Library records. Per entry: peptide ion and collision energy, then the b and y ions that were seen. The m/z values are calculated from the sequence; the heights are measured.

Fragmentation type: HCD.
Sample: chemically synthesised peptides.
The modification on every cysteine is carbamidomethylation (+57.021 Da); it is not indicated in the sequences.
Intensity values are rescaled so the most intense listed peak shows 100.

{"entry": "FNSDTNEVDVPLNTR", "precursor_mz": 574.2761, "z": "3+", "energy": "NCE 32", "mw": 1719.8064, "peakList": [[600.3464, 100, "y5+"], [300.6768, 35, "y5++"], [814.4418, 32, "y7+"], [808.3108, 20, "b7+"], [503.2936, 16, "y4+"], [699.4148, 16, "y6+"], [390.2096, 13, "y3+"], [262.1186, 10, "b2+"], [175.1190, 9, "y1+"], [1022.4061, 8, "b9+"], [565.2253, 7, "b5+"], [464.1776, 6, "b4+"], [679.2682, 6, "b6+"]]}

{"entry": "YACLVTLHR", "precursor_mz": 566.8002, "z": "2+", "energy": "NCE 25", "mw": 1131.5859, "peakList": [[449.7500, 100, "y7++"], [526.3096, 72, "y4+"], [625.3780, 70, "y5+"], [395.1384, 51, "b3+"], [738.4621, 43, "y6+"], [898.4927, 38, "y7+"], [485.2686, 36, "y8++"], [235.1077, 27, "b2+"], [508.2224, 18, "b4+"], [312.1779, 17, "y2+"], [175.1190, 15, "y1+"], [425.2619, 14, "y3+"], [607.2908, 12, "b5+"], [969.5298, 7, "y8+"], [958.4815, 5, "b8+"], [708.3385, 3, "b6+"], [821.4226, 1, "b7+"]]}

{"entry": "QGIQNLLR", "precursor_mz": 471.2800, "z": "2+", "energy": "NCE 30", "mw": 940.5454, "peakList": [[643.3886, 100, "y5+"], [515.3300, 95, "y4+"], [175.1190, 44, "y1+"], [288.2030, 36, "y2+"], [813.4941, 33, "y7+"], [756.4727, 32, "y6+"], [401.2871, 31, "y3+"], [299.1714, 24, "b3+"], [654.3569, 19, "b6+"], [186.0873, 17, "b2+"], [322.1979, 5, "y5++"], [378.7400, 5, "y6++"], [767.4410, 1, "b7+"]]}

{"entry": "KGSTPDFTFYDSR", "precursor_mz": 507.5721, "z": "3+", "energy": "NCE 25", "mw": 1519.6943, "peakList": [[540.2413, 100, "y4+"], [687.3097, 83, "y5+"], [586.2831, 48, "b6+"], [733.3515, 48, "b7+"], [262.1510, 41, "y2+"], [834.3992, 38, "b8+"], [377.1779, 34, "y3+"], [788.3574, 24, "y6+"], [344.1585, 20, "y5++"], [981.4677, 14, "b9+"], [270.6243, 11, "y4++"], [417.7032, 11, "b8++"], [374.2034, 9, "b4+"], [367.1794, 3, "b7++"], [935.4258, 3, "y7+"]]}

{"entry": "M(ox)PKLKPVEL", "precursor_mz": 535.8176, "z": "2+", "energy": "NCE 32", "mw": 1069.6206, "peakList": [[470.2702, 100, "b8++"], [457.2657, 79, "y4+"], [405.7489, 59, "b7++"], [810.4906, 55, "b7+"], [698.4447, 52, "y6+"], [486.2745, 50, "b4+"], [826.5397, 48, "y7+"], [614.3694, 46, "b5+"], [462.2999, 45, "y8++"], [132.1019, 41, "y1+"], [585.3607, 38, "y5+"], [413.7735, 30, "y7++"], [245.0954, 27, "b2+"], [373.1904, 27, "b3+"], [923.5924, 27, "y8+"], [261.1445, 25, "y2+"], [356.2147, 18, "b6++"], [939.5332, 12, "b8+"], [711.4222, 7, "b6+"], [360.2129, 4, "y3+"]]}

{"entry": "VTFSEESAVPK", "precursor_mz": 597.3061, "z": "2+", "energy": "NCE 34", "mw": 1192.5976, "peakList": [[244.1656, 100, "y2+"], [846.4203, 55, "y8+"], [993.4888, 36, "y9+"], [201.1234, 34, "b2+"], [759.3883, 20, "y7+"], [630.3457, 15, "y6+"], [1094.5364, 12, "y10+"], [343.2340, 11, "y3+"], [501.3031, 10, "y5+"], [147.1128, 9, "y1+"], [414.2711, 3, "y4+"], [851.3781, 3, "b8+"], [497.2480, 2, "y9++"]]}